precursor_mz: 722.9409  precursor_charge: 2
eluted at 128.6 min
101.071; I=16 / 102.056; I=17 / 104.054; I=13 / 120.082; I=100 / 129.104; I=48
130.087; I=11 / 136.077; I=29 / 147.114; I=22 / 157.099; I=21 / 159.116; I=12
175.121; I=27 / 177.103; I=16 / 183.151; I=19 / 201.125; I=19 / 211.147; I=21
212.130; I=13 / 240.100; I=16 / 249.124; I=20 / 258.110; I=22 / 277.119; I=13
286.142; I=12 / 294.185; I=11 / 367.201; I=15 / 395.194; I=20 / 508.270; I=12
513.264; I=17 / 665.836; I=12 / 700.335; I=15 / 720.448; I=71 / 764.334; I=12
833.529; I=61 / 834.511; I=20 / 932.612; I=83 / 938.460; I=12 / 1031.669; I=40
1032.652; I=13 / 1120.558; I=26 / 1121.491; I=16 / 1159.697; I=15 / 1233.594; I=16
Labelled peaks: y1 at 175.121, y6 at 720.448, y7 at 833.529, y8 at 932.612, y9 at 1031.669, y10 at 1159.697, b2 at 157.099, b3 at 286.142, b5 at 513.264, a2 at 129.104, Imm-Q at 101.071, Imm-E at 102.056, Imm-Y at 136.077
Putative IDs:
1. GVEQVVLGLYIVR | confident
Modifications: none | Elemental formula: C67H113N17O18 | Monoisotopic mass: 1443.8449 Da | Precursor error: +15.4 ppm | Matched intensity: 47% | Bond coverage: 7 of 12 | Source protein: U6 snRNA-associated Sm-like protein LSm8 (LSM8, O95777) | Residues: 51-63 | Observed mass: 1443.867 Da | Peptide ends: one end was not made by the enzyme | Residues the ladder does not order: G1-V2, G8-V12

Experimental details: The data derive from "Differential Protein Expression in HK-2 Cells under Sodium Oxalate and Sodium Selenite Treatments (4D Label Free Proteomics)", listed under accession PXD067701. Sample: Homo sapiens. The sample: strain: HK-2; material: cells; treatment: sodium oxalate. Digested with trypsin. Spectra from Q Exactive, fragmentation method HCD.